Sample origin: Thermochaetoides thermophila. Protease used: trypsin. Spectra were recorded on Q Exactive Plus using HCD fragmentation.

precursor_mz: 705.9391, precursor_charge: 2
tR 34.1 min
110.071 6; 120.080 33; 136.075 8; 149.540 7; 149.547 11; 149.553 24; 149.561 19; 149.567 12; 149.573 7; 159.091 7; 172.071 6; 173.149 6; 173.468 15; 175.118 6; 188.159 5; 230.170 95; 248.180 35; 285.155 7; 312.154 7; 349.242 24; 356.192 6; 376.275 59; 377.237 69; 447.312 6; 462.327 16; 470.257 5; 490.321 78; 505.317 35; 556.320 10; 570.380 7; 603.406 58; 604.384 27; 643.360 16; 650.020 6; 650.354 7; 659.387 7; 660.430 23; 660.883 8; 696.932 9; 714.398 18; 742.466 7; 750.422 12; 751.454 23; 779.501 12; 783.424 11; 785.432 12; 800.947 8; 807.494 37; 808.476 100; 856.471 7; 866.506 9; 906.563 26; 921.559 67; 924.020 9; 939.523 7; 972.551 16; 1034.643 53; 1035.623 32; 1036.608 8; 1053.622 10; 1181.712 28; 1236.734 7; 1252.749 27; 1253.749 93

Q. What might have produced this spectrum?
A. (+229.16)-FLLGFVEK(+229.16) - confident, 99%

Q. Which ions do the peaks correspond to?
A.
120.080	Imm-F
230.170	intact tag
349.242	a1
376.275	y1
377.237	b1
462.327	a2
490.321	b2
505.317	y2
603.406	b3
604.384	y3
660.430	b4
696.932	precursor-H2O 2+
751.454	y4
779.501	a5
807.494	b5
808.476	y5
906.563	b6
921.559	y6
1034.643	y7

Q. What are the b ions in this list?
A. b1, b2, b3, b4, b5 and b6.

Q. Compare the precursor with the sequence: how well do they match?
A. The m/z calculates to 705.9417, so the error is -3.7 ppm.

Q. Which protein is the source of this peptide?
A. Condensin complex subunit 1 (CTHT_0049230, G0SB82, Chaetomium thermophilum), residues 1213 to 1220.

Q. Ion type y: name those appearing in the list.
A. y1, y2, y3, y4, y5, y6 and y7.